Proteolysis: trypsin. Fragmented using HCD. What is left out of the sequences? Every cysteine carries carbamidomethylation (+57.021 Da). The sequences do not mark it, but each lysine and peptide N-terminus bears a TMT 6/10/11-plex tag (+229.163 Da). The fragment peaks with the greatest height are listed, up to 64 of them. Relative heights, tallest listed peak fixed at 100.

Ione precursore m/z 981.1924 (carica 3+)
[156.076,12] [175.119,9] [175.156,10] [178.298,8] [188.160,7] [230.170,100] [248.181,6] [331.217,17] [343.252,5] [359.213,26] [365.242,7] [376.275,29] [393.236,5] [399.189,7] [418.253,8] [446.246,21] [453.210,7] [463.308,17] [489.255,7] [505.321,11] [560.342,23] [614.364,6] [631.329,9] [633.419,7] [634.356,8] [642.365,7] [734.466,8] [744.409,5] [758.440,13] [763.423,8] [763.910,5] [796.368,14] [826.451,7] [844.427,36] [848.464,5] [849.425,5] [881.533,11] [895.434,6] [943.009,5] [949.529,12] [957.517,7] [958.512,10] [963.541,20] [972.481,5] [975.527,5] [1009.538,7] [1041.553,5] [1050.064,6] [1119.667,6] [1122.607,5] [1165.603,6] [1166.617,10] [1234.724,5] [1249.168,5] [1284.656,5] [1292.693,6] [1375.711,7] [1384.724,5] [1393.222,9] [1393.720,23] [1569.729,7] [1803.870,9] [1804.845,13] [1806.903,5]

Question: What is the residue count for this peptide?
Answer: Length: 20 residues.

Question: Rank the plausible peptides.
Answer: ESPVSDLTSTGLYQDKQEEK
Assignment confidence: 99%

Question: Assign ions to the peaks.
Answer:
intact tag: 230.170
a1: 331.217
b1: 359.213
y1: 376.275
int. PVSD: 399.189
a2: 418.253
b2: 446.246
y2: 505.321
y5++: 560.342
y3: 634.356
b4: 642.365
y4-H2O: 744.409
y8++: 763.423
b6: 844.427
y10++: 848.464
b7: 957.517
precursor-NH3+++: 975.527
y5: 1119.667
y6: 1234.724
b15-H2O: 1804.845

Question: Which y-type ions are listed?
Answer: y1, y2, y3, y5, y6, y8 and y10.

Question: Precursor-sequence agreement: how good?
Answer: Using the theoretical m/z of 981.1918, one obtains an error of +0.6 ppm.

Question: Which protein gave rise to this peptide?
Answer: Microtubule-associated protein 1B (Map1b, P14873, Mus musculus), residues 1437 to 1456.